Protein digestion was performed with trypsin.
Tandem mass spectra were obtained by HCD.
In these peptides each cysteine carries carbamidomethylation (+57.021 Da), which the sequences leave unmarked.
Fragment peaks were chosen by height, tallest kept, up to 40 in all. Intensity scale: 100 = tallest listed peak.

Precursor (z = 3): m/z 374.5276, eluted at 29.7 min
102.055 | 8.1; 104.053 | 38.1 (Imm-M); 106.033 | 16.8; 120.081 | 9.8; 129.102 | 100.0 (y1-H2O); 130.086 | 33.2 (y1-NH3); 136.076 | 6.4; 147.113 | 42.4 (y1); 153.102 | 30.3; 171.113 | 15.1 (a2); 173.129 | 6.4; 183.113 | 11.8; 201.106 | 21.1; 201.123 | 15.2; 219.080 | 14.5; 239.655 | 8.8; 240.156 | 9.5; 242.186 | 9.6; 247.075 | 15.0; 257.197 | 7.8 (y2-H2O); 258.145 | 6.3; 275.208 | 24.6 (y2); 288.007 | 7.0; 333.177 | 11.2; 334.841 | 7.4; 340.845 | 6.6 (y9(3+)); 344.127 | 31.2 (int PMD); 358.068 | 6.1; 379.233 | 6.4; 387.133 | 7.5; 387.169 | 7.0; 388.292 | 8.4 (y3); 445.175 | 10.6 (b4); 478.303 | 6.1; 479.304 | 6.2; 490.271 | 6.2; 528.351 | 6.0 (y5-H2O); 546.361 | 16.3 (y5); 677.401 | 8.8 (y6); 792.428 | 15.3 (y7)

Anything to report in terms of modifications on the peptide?
No modifications to list.

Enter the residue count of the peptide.
A total of 10 residues.

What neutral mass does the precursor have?
1120.561 Da. Working: subtract the proton mass 1.00728 from the m/z, then multiply by 3.

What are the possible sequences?
TPMDMGTIKK (prob. 0.99)